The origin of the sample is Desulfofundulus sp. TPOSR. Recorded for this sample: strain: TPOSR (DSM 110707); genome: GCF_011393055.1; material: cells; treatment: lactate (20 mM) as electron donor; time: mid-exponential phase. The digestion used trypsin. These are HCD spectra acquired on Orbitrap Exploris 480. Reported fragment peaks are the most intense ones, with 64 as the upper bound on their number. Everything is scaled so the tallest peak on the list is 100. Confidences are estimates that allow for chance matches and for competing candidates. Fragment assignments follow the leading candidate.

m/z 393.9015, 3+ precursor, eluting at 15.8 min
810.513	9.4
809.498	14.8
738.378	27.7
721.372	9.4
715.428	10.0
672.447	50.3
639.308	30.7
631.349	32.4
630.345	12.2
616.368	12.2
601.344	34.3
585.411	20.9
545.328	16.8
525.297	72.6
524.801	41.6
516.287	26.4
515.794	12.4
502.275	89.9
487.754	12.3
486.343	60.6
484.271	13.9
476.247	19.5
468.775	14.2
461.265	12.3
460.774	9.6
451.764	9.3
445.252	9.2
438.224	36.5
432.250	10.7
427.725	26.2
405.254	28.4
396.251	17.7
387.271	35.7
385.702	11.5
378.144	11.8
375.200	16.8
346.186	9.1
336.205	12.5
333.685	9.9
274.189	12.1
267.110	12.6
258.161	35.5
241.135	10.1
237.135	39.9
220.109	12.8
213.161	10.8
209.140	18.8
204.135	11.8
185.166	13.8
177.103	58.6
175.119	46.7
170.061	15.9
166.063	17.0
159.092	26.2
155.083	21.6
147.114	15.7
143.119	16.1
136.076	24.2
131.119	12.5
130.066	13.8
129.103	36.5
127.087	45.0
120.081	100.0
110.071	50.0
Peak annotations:
110.07	imm H
175.12	y1
274.19	y2
387.27	y3
396.25	y7-H2O 2+
405.25	y7 2+
460.77	y8-H2O 2+
461.27	y8-NH3 2+
486.34	y4
524.80	y9-H2O 2+
525.30	y9-NH3 2+
585.41	y5
672.45	y6
809.50	y7
Candidate sequences:
#1 LQEHSVVLVR (99%)
Modified residues: none | Elemental formula: C52H90N16O15 | Share of listed intensity explained: 30% | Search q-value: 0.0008 | Peptide ends: one end was not made by the enzyme